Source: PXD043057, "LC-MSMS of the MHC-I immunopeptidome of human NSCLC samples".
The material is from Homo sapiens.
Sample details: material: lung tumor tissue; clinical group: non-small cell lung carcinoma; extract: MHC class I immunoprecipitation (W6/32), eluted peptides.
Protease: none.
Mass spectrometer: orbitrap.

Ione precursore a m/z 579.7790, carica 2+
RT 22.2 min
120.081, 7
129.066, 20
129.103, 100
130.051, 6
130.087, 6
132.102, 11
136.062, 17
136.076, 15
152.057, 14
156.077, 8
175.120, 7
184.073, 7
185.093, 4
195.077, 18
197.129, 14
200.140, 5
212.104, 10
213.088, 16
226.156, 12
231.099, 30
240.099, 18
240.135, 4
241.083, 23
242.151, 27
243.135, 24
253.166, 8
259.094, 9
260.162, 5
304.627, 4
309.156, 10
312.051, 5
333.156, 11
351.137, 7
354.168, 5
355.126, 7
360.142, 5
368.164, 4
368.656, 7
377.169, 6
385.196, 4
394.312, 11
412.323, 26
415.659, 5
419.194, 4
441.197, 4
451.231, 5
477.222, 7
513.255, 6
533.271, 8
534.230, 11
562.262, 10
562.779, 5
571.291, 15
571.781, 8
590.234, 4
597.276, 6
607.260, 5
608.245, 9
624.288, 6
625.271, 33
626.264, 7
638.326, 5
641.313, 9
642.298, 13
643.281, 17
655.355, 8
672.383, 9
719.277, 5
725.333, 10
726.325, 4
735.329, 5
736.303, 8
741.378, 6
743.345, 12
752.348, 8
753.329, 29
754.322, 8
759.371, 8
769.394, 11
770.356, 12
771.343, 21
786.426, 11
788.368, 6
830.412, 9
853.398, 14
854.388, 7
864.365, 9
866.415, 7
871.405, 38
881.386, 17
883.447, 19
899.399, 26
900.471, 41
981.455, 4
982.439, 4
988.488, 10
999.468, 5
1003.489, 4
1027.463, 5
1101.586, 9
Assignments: {"y(1)": 132.102, "y(2)": 260.162, "y(5)": 672.383, "y(6)": 786.426, "y(7)": 900.471, "b(2)": 259.094, "b(5)": 643.281, "b(6)": 771.343, "b(7)": 899.399, "b(8)": 1027.463, "y(2)-18": 242.151, "y(2)-17": 243.135, "y(5)-17": 655.355, "y(6)-17": 769.394, "y(7)-17": 883.447, "b(2)-18": 241.083, "b(3)-18": 355.126, "b(5)-18": 625.271, "b(6)-18": 753.329, "b(6)-17": 754.322, "b(6)-18^2+": 377.169, "b(7)-18": 881.386, "b(7)-18^2+": 441.197, "a(2)": 231.099, "a(6)": 743.345, "a(7)": 871.405, "a(8)": 999.468, "internal NNR": 385.196, "internal NNRQ": 513.255}
Matches:
- EENNRQQQL: near certain, 99%
Modified residues: none; Calculated monoisotopic mass: 1157.5425 Da; Mass error: +0.8 ppm; Share of listed intensity explained: 40%; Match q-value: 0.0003; From protein: Unconventional myosin-Va (MYO5A, Q9Y4I1); Protein's organism: Homo sapiens; Order taken from the database: none